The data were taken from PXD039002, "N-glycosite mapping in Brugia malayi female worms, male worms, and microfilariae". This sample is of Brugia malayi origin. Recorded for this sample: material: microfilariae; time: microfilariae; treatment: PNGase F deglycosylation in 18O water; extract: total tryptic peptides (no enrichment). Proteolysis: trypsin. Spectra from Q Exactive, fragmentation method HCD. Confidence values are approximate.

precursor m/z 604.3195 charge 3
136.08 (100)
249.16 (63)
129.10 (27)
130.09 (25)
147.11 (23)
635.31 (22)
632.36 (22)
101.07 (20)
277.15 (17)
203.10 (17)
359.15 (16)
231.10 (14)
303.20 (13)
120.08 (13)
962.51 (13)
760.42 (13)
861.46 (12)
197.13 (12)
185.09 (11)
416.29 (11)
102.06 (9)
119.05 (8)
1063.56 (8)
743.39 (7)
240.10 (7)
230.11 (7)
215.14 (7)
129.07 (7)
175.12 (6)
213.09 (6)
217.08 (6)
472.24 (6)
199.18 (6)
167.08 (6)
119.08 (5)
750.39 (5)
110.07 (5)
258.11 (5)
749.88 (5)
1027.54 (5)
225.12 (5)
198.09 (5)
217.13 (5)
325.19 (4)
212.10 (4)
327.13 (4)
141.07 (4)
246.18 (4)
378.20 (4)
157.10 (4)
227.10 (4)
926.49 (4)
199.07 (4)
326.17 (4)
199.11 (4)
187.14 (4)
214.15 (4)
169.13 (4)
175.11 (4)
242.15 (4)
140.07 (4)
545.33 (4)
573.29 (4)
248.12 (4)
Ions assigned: [(101.07, "immonium Q"), (102.06, "immonium E"), (129.10, "y1-H2O"), (130.09, "y1-NH3"), (136.08, "immonium Y"), (147.11, "y1"), (157.10, "int GV"), (175.11, "int TT-CO"), (185.09, "int TT-H2O"), (187.14, "int IT-CO"), (197.13, "int IT-H2O"), (199.07, "int SE-H2O"), (203.10, "int TT"), (212.10, "int TQ-H2O"), (213.09, "int TE-H2O"), (214.15, "int QL-CO"), (215.14, "int IT"), (217.08, "int SE"), (230.11, "int TQ"), (231.10, "int TE"), (240.10, "int EQ-H2O"), (242.15, "int QL"), (246.18, "y2"), (249.16, "a2"), (258.11, "int EQ"), (277.15, "b2"), (303.20, "y3"), (359.15, "int TEQ"), (378.20, "b3"), (416.29, "y4"), (472.24, "int ITEQ"), (545.33, "y5"), (632.36, "y6"), (743.39, "y7-NH3"), (760.42, "y7"), (861.46, "y8"), (962.51, "y9"), (1063.56, "y10")]
ID: YITEQLTTTQSELGVK
Match confidence: very strong, 99%
Runners-up: -
Modified residues: none; Elemental formula: C79H131N19O29; Calculated mass: 1809.9360 Da; Error: +0.4 ppm; Matched intensity: 78%; Protein: BMA-PAT-6 (bma-pat-6, A0A1U7F474); Residues: 237-252; Taxon: Brugia malayi; Neutral mass: 1809.937 Da; Order not fixed by the main ion series: Y1-I2, E4-L6